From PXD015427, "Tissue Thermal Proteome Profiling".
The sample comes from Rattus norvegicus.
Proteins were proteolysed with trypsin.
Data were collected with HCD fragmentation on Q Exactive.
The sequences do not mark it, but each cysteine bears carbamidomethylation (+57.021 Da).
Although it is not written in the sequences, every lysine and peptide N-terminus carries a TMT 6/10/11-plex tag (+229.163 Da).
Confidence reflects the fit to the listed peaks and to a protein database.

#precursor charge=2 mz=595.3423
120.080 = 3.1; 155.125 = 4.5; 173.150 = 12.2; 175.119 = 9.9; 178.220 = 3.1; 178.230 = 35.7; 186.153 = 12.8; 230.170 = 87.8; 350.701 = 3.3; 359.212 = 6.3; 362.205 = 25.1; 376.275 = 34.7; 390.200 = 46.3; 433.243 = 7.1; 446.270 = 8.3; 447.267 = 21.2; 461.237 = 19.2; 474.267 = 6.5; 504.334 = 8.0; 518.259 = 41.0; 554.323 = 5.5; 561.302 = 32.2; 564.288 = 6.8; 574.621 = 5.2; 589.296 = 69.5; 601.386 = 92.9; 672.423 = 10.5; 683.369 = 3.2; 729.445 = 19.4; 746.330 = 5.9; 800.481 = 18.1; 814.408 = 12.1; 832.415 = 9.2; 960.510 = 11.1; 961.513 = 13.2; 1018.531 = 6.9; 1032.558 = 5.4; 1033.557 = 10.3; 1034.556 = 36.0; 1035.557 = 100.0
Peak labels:
- 376.28: y1
- 504.33: y2
- 601.39: y3
- 672.42: y4
- 729.45: y5
- 800.48: y6
- 390.20: b1
- 461.24: b2
- 518.26: b3
- 589.30: b4
- 814.41: b6
- 362.21: a1
- 433.24: a2
- 561.30: a4
- 230.17: cleaved tag
Sequence: CAGAPQK [almost certain]
Mods: only the fixed ones
Chemical formula: C45[13C]8H90N12[15N]2O14S
Precursor mass error: +0.8 ppm
Share of listed intensity explained: 60%
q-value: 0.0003
Precursor neutral mass: 1188.670 Da